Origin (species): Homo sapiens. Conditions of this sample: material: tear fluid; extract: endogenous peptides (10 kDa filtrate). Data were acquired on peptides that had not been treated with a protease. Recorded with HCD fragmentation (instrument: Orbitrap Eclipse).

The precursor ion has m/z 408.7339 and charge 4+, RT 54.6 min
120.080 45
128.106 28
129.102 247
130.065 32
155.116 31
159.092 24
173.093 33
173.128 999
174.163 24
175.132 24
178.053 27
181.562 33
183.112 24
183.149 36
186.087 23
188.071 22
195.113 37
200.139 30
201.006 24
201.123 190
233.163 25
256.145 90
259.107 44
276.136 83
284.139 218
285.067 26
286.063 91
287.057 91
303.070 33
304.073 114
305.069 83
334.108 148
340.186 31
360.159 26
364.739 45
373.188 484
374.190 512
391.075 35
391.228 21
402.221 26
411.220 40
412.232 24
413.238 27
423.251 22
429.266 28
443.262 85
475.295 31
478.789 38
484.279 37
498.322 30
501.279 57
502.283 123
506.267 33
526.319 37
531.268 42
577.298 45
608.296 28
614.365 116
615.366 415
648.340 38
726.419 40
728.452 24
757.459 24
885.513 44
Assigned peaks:
imm. F	120.08
y3-18	360.16
b8^2+	443.26
b4	475.30
b9-17^2+	484.28
y4	506.27
y5	577.30
y6	648.34
b8	885.51
First choice: KFKAPLEAVAAKMEV - fairly confident, 90%
Mods: none
Chemical formula: C75H126N18O20S
Calculated mass: 1630.9116 Da
Precursor mass error: -3.2 ppm
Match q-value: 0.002
Species: Homo sapiens
Order not fixed by the main ion series: K1-A4, P5-A8, K12-V15